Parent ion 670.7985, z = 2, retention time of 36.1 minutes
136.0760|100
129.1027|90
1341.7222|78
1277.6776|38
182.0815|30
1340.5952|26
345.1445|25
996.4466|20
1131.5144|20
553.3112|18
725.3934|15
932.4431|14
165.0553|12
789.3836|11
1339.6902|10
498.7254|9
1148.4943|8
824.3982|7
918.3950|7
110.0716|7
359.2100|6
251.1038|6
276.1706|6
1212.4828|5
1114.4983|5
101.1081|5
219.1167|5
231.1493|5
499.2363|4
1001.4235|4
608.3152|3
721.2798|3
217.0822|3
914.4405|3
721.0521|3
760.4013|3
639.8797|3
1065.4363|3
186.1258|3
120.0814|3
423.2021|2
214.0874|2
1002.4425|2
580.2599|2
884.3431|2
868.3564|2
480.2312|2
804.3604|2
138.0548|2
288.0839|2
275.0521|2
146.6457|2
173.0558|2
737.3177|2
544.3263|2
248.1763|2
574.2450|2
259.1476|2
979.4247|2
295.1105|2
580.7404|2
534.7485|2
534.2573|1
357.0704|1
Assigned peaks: 101.11 = a1, 120.08 = imm F, 136.08 = imm Y, 182.08 = y1, 248.18 = a2, 259.15 = b2-NH3, 276.17 = b2, 288.08 = internal DGD, 345.14 = y2, 359.21 = b3-CH4SO, 423.20 = b3, 480.23 = b4, 498.73 = b9^2+, 544.33 = b5-CH4SO, 580.26 = b10^2+, 608.32 = b5, 760.40 = b7-CH4SO, 824.40 = b7, 918.40 = y8, 932.44 = b9-CH4SO, 979.42 = b9-NH3, 996.45 = b9, 1001.42 = y9-CH4SO, 1065.44 = y9, 1148.49 = y10-CH4SO, 1212.48 = y10
Rank 1: KFM(ox)GKTDGDYY
Confidence: near certain, 99%
Chemical formula: C60H85N13O20S | Monoisotopic mass: 1339.5755 Da | Precursor mass error: +5.2 ppm | Bond coverage: 8 of 10 | Neutral mass: 1339.582 Da

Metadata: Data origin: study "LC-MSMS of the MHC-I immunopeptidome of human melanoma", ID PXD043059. This sample is of Homo sapiens origin. Sample conditions: extract: MHC class I immunoprecipitated peptides. Was there a digestion step? No, the peptides were measured without protease treatment. Tandem mass spectra were obtained on orbitrap.